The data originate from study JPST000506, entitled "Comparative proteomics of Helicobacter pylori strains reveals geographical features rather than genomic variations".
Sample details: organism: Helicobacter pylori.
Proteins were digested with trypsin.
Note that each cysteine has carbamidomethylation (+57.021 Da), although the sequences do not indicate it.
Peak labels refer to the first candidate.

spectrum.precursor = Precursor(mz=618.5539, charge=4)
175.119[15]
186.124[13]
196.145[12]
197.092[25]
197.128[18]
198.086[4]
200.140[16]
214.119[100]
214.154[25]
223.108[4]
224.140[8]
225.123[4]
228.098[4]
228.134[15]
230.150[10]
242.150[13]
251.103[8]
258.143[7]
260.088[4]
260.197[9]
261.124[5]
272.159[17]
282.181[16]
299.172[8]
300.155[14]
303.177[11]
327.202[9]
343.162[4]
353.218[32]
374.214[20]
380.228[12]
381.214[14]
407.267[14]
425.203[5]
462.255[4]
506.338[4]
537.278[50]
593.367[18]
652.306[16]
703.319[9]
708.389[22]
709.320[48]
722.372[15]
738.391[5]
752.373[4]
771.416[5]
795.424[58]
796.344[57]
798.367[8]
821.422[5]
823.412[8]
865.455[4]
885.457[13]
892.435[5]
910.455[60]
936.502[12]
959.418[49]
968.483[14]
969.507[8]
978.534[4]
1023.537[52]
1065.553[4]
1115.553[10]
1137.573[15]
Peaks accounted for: y_1 (175.119) | a_2 (214.154) | b_2-H2O (224.140) | b_2-NH3 (225.123) | b_2 (242.150) | int. SGD (260.088) | int. PIA (282.181) | b_3 (299.172) | y_2 (303.177) | y_3 (374.214) | b_4-H2O (380.228) | b_4-NH3 (381.214) | y_4 (537.278) | y_5 (652.306) | y_6 (709.320) | b_17^2 (910.455) | y_8 (959.418)
Best candidate: QLGVFGERPIANTEYSGDYAQR
Conf.: strong, 90%
Modifications: none; Formula: C108H163N31O36; Mass error: -0.5 ppm; Matched intensity: 34%; Bonds covered: 9 of 21; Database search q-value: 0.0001; Source protein: DNA-directed RNA polymerase subunit alpha (rpoA, P56001); Protein positions: 230-251; Protein's organism: Helicobacter pylori